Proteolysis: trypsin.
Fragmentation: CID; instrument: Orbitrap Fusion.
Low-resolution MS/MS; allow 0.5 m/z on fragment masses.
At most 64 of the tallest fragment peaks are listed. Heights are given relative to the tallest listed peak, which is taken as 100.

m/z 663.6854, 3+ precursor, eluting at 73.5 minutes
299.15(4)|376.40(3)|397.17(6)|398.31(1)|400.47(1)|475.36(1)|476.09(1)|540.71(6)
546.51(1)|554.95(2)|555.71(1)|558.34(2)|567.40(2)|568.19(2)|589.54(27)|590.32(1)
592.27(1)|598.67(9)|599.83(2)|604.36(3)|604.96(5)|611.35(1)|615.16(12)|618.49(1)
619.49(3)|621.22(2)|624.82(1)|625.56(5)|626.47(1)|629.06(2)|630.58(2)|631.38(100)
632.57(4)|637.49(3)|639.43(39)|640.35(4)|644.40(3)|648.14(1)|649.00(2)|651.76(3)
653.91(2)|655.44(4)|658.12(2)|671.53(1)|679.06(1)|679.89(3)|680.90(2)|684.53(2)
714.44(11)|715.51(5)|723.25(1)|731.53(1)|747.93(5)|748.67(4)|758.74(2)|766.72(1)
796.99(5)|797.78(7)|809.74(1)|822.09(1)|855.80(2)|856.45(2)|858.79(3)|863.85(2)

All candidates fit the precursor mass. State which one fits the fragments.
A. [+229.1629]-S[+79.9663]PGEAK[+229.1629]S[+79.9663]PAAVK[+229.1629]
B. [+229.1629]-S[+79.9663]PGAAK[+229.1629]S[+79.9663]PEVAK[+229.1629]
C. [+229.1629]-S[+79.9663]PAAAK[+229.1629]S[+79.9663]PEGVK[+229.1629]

Answer: A
Matching b and y ions: 11 for A, 8 for B and 6 for C.

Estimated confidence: very strong
Marked peaks: 631.38 is parent-H3PO4+++; 589.54 is b(7)-H3PO4++; 714.44 is y(5); 397.17 is b(1); 747.93 is y(11)-H3PO4++; 715.51 is y(5) M+1; 796.99 is y(11)++; 655.44 is y(8)++; 554.95 is b(6)++; 398.31 is b(1) M+1